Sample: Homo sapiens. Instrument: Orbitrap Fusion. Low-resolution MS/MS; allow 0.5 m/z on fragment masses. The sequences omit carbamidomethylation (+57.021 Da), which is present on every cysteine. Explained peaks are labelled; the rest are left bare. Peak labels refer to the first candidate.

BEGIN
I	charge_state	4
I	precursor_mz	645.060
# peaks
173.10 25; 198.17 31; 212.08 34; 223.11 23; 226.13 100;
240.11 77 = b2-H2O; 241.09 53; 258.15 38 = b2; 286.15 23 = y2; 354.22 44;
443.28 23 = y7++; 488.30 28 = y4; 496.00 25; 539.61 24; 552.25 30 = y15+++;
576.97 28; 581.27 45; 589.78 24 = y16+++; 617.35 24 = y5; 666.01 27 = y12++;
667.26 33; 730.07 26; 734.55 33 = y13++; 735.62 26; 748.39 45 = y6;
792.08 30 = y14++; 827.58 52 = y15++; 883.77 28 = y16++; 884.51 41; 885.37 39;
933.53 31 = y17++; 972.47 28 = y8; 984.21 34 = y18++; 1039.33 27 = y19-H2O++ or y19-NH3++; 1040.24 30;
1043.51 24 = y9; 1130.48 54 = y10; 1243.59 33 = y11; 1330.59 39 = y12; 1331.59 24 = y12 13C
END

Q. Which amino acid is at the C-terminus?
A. Lysine (K)

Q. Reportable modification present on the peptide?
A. Yes, namely a heavy SILAC label on K23.

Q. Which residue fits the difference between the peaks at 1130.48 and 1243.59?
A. Gap of 113.11 observed, consistent with residue mass 113.08 for leucine or isoleucine (L/I).

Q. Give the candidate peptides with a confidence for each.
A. {"EQPQQTVIADHSLSASHMETTMK[+8.0142]": "99%"}

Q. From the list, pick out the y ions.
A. y2, y4, y5, y6, y7, y8, y9, y10, y11, y12, y13, y14, y15, y16, y17 and y18.

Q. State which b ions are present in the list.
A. b2.